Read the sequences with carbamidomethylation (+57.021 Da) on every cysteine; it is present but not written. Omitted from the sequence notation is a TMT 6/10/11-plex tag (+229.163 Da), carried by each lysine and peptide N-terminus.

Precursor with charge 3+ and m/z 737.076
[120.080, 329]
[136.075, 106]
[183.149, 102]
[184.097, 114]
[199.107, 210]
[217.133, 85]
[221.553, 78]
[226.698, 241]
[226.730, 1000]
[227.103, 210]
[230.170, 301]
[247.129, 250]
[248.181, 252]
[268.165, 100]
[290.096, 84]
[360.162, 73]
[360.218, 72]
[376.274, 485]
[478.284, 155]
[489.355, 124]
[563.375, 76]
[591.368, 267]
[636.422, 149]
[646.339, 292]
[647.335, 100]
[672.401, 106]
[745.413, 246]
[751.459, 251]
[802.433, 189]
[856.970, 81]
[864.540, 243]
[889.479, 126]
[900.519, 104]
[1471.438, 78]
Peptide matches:
#1 EMGVVGSTQNILDFIK (almost certain, 99%)
Mods: only the fixed ones; Matched intensity: 42%; Cleavages seen: 9 of 15; Measured neutral mass: 2208.206 Da; Order taken from the database: E1-V4, T8-I11
Interpreted peaks: y(1) 376.274, y(2) 489.355, y(3) 636.422, y(4) 751.459, y(5) 864.540, b(4) 646.339, b(5) 745.413, b(6) 802.433, b(7) 889.479, immonium F 120.080, intact tag 230.170, b(4) isotope 647.335

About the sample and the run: Organism of origin: Arabidopsis thaliana. Digestion protease: trypsin. Fragmentation was carried out by HCD, with Q Exactive as the instrument.